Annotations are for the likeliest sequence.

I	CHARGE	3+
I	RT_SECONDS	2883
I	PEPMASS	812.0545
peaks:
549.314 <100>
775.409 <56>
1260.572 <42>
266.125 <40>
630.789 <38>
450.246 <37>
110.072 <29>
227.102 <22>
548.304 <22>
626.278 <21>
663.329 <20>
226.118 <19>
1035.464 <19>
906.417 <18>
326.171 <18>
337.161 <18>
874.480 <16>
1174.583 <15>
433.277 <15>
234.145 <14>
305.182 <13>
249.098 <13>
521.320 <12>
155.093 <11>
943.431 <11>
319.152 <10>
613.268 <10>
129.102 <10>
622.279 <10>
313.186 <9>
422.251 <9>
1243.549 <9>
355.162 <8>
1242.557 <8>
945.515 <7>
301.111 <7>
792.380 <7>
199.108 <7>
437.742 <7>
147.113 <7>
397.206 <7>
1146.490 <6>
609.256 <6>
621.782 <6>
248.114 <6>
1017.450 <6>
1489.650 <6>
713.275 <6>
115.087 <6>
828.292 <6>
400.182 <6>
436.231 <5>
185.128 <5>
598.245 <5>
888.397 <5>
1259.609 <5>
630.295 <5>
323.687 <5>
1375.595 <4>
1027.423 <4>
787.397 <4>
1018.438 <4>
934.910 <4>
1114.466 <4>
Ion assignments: 147.113 y1 | 234.145 y2 | 305.182 y3 | 433.277 y4 | 548.304 y5 | 663.329 y6 | 792.380 y7 | 906.417 y8 | 1035.464 y9 | 1260.572 y11 | 630.789 y11++ | 1375.595 y12 | 1489.650 y13 | 943.431 y17++ | 266.125 b2 | 337.161 b3 | 450.246 b4 | 549.314 b5 | 323.687 b6++ | 775.409 b7 | 874.480 b8 | 437.742 b8++ | 945.515 b9 | 1174.583 b11 | 129.102 y1-H2O | 888.397 y8-H2O | 1017.450 y9-H2O | 1018.438 y9-NH3 | 1146.490 y10-NH3 | 1242.557 y11-H2O | 1243.549 y11-NH3 | 621.782 y11-H2O++ | 622.279 y11-NH3++ | 248.114 b2-H2O | 249.098 b2-NH3 | 319.152 b3-H2O | 422.251 a4 | 521.320 a5 | 185.128 AI internal | 199.108 PE-CO internal | 226.118 PQ internal | 227.102 PE internal | 313.186 QAI internal | 326.171 VPE internal | 355.162 PQE internal | 397.206 PEVA internal | 400.182 VAND internal | 598.245 PQENE internal | 626.278 PEVAND internal | 713.275 PQENEN(+0.98) internal | 110.072 imm(H)
Sequence: HQAIVPEVANDPQENEN(+0.98)DKASK
ID confidence: high, 99%
Modified residues: deamidation on N17; Chemical formula: C101H160N30O40; Theoretical neutral mass: 2433.1408 Da; Explained intensity: 91%; Backbone bonds with an ion: 19 of 21; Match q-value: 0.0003; Source protein: HrgA protein (hrgA, A0AAI8MQ74); Residues: 79-100; Protein's organism: Helicobacter cinaedi; Neutral mass: 2433.142 Da; Order not fixed by the main ion series: H1-Q2, P12-Q13

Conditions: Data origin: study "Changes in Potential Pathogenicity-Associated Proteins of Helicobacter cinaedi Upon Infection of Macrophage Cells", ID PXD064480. The sample was prepared from Helicobacter cinaedi CCUG 18818 = ATCC BAA-847. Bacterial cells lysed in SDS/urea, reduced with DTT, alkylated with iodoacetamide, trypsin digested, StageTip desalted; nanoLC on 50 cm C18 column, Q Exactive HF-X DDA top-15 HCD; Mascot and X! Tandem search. The sample: strain: ATCC BAA-847. Peptides were generated by digestion with trypsin.